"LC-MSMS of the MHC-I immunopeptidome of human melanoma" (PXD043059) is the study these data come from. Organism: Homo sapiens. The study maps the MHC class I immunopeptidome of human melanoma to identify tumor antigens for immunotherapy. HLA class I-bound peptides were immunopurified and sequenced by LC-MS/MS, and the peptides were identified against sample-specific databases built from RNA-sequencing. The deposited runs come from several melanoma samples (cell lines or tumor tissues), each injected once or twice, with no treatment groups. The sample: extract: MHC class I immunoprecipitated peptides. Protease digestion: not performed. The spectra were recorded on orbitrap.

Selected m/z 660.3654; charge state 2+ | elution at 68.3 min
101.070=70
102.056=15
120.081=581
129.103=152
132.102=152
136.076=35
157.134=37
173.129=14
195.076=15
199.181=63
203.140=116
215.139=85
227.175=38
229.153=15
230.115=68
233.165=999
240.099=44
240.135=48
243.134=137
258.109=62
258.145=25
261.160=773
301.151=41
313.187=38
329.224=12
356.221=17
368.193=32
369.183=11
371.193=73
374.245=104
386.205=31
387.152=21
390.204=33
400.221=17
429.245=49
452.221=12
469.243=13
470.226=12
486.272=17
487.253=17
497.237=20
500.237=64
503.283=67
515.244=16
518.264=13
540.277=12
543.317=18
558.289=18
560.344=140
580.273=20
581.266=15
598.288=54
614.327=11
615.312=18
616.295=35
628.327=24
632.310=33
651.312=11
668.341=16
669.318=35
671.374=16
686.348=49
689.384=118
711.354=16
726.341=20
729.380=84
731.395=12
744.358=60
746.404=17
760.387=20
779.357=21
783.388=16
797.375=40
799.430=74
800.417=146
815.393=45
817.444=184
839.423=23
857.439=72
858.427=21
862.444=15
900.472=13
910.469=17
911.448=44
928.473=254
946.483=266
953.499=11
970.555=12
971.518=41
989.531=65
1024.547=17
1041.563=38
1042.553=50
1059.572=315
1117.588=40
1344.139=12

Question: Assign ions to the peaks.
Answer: 101.07 immonium Q | 102.06 immonium E | 120.08 immonium F | 132.10 y(1) | 199.18 LL-CO internal | 203.14 y(2) | 215.14 LE-CO internal | 227.18 LL internal | 230.12 TQ internal | 233.17 a(2) | 240.10 EQ-H2O internal | 240.14 EK-H2O internal | 243.13 LE internal | 258.11 EQ internal | 258.15 EK internal | 261.16 b(2) | 301.15 TQA internal | 313.19 y(3)-H2O | 356.22 LLE internal | 368.19 QEK-H2O internal | 371.19 LEQ internal | 374.25 b(3) | 386.21 QEK internal | 387.15 EQE internal | 400.22 y(7)-H2O++ | 429.25 KTQA internal | 487.25 QEKT internal | 500.24 LEQE internal | 503.28 b(4) | 515.24 EQEK internal | 543.32 y(5)-NH3 | 560.34 y(5) | 671.37 y(6)-H2O | 689.38 y(6) | 760.39 b(6) | 799.43 y(7)-H2O | 800.42 y(7)-NH3 | 817.44 y(7) | 928.47 y(8)-H2O | 946.48 y(8) | 971.52 b(8)-H2O | 989.53 b(8) | 1041.56 y(9)-H2O | 1042.55 y(9)-NH3 | 1059.57 y(9) | 1117.59 b(9)

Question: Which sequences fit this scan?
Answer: FLLEQEKTQAL 99%

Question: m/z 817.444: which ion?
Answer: The peak at m/z 817.444 is the ion y(7), which here means the last 7 residues (QEKTQAL), charge 1+.

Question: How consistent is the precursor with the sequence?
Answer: The mass error is +2.3 ppm, as the calculated m/z is 660.3639.